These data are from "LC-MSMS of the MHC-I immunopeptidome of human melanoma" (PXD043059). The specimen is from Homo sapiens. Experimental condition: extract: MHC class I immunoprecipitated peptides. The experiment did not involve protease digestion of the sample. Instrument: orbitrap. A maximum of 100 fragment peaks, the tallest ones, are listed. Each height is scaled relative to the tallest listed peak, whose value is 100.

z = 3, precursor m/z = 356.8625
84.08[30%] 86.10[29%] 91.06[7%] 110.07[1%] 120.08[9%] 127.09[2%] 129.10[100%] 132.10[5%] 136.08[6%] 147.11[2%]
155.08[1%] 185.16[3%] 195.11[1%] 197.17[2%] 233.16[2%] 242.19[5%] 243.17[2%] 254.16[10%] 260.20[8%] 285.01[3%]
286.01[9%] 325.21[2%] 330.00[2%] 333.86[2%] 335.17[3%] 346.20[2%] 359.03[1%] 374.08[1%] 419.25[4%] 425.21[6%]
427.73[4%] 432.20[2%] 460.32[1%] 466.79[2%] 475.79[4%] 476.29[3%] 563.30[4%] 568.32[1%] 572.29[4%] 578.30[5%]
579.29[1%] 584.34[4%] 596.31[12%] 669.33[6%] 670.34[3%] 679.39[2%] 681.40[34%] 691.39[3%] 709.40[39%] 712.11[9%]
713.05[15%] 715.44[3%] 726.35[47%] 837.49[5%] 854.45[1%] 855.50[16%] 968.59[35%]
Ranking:
  TLYLFANNL 95%
Elemental formula: C51H77N11O14
Monoisotopic mass: 1067.5651 Da
Error: +0.5 ppm
Share of listed intensity explained: 25%
Bonds covered: 5 of 8
Protein: Reticulon-4 receptor (RTN4R, Q9BZR6)
Measured neutral mass: 1067.566 Da
Residues whose order the peaks leave open: T1-L2, F5-A6
Peak identities:
b6 709.40
a6 681.40
L/I immonium 86.10
F immonium 120.08
Y immonium 136.08
y5 578.30
y1 132.10
y6 691.39
y7 854.45